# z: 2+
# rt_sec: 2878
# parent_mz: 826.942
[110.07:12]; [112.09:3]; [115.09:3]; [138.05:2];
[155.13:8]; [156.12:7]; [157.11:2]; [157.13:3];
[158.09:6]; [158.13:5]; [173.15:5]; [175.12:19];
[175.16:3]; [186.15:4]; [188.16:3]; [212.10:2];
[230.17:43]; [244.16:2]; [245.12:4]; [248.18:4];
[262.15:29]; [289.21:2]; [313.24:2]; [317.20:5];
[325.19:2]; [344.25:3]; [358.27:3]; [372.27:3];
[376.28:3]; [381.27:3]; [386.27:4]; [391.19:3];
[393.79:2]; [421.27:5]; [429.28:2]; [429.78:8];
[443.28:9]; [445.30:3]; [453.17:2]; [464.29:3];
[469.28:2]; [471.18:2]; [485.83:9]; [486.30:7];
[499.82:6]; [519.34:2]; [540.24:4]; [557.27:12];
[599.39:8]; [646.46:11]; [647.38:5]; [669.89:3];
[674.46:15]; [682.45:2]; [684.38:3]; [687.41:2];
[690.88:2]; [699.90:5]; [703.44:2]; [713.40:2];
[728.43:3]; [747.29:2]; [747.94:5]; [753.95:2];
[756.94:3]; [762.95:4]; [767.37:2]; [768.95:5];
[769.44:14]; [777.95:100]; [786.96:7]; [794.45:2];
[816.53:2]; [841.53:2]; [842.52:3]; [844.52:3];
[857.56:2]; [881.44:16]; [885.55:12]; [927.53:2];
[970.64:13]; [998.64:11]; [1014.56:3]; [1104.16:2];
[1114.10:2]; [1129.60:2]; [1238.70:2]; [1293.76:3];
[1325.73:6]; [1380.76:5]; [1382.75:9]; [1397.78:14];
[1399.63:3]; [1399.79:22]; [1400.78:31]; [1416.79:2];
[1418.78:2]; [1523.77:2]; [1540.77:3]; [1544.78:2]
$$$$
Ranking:
* [TMT6plex]-SK[TMT6plex]PNLPS[Phospho]ESR: 99%
Calculated mass: 1651.8700 Da
Matched intensity: 50%
Species: Homo sapiens
Observed mass: 1651.869 Da
Fragment assignments:
112.09	immonium R-17
157.11	y1-18
158.09	y1-17
175.12	y1
212.10	internal-PN
230.17	cleaved tag
245.12	y2-17
262.15	y2
289.21	a1
317.20	b1
325.19	internal-PNL
391.19	y3
499.82	b5^2
557.27	y5-98
646.46	a2
647.38	b8-98^2
674.46	b2
682.45	internal-K[TMT6plex]PNL
777.95	precursor-98^2
857.56	a4
881.44	y8-98
885.55	b4
970.64	a5
998.64	b5
1238.70	y9-98
1293.76	b8-98

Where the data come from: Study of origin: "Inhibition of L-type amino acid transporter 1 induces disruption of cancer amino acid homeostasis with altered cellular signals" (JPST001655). Taxon: Homo sapiens. Sample conditions: material: biliary tract cancer cells; strain: KKU-100; time: 15 min; extract: Fe(III)-IMAC phosphopeptide enrichment. The digesting enzyme was trypsin. Spectra were acquired on Q Exactive.